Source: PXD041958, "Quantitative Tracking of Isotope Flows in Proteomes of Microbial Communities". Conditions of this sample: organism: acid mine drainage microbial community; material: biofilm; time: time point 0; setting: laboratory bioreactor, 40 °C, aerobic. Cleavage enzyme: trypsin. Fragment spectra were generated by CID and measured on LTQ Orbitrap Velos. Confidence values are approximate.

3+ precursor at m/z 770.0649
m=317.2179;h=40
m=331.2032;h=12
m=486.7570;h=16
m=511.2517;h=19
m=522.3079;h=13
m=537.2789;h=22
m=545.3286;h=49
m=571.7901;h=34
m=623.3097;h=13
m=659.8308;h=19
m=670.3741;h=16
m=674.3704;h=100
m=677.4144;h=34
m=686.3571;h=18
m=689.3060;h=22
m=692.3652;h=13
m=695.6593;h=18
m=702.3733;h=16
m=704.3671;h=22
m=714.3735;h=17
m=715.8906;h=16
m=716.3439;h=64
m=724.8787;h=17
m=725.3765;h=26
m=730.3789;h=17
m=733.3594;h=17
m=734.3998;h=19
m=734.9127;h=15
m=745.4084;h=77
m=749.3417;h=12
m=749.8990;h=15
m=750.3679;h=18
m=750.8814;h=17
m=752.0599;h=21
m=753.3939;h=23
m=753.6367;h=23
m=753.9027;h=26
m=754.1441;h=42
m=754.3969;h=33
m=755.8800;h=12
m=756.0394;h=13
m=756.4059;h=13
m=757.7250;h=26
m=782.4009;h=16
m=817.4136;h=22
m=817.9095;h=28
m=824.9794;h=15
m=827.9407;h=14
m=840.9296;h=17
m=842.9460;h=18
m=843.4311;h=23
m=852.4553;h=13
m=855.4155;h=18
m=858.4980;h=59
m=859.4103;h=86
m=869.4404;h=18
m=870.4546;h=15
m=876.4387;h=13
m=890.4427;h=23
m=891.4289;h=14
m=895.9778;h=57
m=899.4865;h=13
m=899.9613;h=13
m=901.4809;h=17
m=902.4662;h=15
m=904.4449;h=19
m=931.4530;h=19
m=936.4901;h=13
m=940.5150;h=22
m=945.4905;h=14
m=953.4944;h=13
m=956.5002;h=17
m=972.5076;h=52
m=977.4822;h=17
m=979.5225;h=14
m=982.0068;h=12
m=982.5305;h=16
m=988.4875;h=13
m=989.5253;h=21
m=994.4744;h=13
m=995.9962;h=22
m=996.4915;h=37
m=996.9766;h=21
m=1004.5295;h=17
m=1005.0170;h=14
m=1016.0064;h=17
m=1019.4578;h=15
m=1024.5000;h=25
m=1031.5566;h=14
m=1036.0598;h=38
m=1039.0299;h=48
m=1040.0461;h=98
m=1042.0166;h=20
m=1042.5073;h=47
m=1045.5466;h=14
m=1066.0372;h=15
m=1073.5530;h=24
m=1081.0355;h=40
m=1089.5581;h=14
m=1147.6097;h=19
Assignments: 317.2179: y3; 486.7570: y9-NH3²⁺; 537.2789: y10-NH3²⁺; 545.3286: y5; 659.8308: y13-NH3²⁺; 674.3704: y6; 689.3060: b6; 715.8906: y14-H2O²⁺; 724.8787: y14²⁺; 725.3765: y14²⁺+i; 745.4084: y7; 858.4980: y8; 859.4103: b8; 972.5076: b9; 979.5225: y19-H2O²⁺; 989.5253: y9; 1036.0598: y20-H2O²⁺; 1073.5530: b10; 1147.6097: y11
Likeliest peptide: AM[+15.9949]LEDIAVLTSGTMIAEDLGLK via the M+1 peak, probability 99%
Modifications: oxidation on M2
Molecular formula: C99H171N23O35S2
Theoretical neutral mass: 2306.1749 Da
Bonds covered: 11 of 21
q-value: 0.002
Measured neutral mass: 2307.173 Da (M+1 peak)
Order not fixed by the main ion series: A1-I6, A7-V8, G12-T13, D18-L19, G20-K22